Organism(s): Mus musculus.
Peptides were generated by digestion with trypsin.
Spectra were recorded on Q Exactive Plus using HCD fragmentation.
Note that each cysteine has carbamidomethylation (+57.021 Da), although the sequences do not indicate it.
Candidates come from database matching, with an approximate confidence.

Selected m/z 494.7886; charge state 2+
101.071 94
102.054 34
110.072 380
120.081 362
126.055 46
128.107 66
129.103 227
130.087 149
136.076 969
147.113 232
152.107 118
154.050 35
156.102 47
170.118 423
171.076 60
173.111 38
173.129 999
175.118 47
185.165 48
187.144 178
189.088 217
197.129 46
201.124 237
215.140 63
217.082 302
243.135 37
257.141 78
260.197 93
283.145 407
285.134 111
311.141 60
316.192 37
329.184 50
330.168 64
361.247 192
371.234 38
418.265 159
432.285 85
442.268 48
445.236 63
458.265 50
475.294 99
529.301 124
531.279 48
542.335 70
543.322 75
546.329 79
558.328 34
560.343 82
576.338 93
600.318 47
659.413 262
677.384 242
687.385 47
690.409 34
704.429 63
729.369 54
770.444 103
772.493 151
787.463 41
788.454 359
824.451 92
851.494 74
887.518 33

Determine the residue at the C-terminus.
K, lysine.

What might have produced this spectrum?
#1 TVELQGK(hib)K (fairly high)

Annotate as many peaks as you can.
  173.13 a2
  788.45 y6
  659.41 y5
  201.12 b2
  147.11 y1
  129.10 y1-H2O
  361.25 y2
  418.27 y3
  130.09 y1-NH3
  529.30 y4-NH3
  770.44 y6-H2O
  101.07 Imm-Q
  824.45 b7-H2O
  546.33 y4
  330.17 b3
  102.05 Imm-E
  887.52 y7

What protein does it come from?
Ras-related protein Rab-10 (Rab10, P61027), residues 50 to 57.

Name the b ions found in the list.
b2 and b3.